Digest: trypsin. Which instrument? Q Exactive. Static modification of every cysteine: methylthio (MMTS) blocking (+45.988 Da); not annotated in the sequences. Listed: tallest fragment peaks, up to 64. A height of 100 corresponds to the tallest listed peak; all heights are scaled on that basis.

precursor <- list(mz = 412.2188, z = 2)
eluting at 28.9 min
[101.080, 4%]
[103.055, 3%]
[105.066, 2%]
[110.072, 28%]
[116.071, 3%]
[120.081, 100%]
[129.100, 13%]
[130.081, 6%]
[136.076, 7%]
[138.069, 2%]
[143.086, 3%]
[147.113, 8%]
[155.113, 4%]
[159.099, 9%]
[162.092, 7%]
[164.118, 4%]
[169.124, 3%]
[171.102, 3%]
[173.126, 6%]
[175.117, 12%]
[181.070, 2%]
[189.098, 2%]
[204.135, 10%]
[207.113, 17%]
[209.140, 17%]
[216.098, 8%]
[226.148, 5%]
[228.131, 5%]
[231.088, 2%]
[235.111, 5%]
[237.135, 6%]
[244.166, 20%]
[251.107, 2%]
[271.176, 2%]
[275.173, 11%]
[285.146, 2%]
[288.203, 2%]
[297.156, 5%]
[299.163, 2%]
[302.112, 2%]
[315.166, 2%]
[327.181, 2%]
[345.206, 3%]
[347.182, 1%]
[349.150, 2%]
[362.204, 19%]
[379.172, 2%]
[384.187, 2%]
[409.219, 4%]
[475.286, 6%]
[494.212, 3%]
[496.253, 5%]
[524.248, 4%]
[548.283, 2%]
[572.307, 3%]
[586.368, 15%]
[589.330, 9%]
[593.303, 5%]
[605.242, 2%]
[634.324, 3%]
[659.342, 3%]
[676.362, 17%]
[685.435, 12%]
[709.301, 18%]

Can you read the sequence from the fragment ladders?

Converting the precursor at m/z 412.2188 (2+) to neutral mass gives 822.423 Da.

We read the y series from the C-terminus, starting from water plus a proton (19.018):
y1 147.113: +128.095 = K
y2 204.135: +57.022 = G
y3 275.173: +71.038 = A
y4 362.204: +87.031 = S
y5 475.286: +113.082 = L/I
y6 589.330: +114.044 = N
y7 676.362: +87.032 = S
Last y ion to whole peptide (MH+): 147.07 = F

b ions: N-terminus first, starting mass one proton (1.007):
b2 235.111: +234.104 = a gap (could be A + Y, or F + S, or H + P, in either order)
b3 349.150: +114.039 = N

The peptide matched here is FSNISAGK; its mass is calculated as 822.424 Da. Caveat: nothing in these steps tells L from I.

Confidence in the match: 99%
Peak assignments: 120.081 -> Imm-F, 362.204 -> y4, 676.362 -> y7, 207.113 -> a2, 275.173 -> y3, 204.135 -> y2, 589.330 -> y6, 147.113 -> y1, 216.098 -> int. SAG, 475.286 -> y5, 235.111 -> b2, 297.156 -> int. SNI-H2O, 659.342 -> y7-NH3, 572.307 -> y6-NH3, 315.166 -> int. SNI, 349.150 -> b3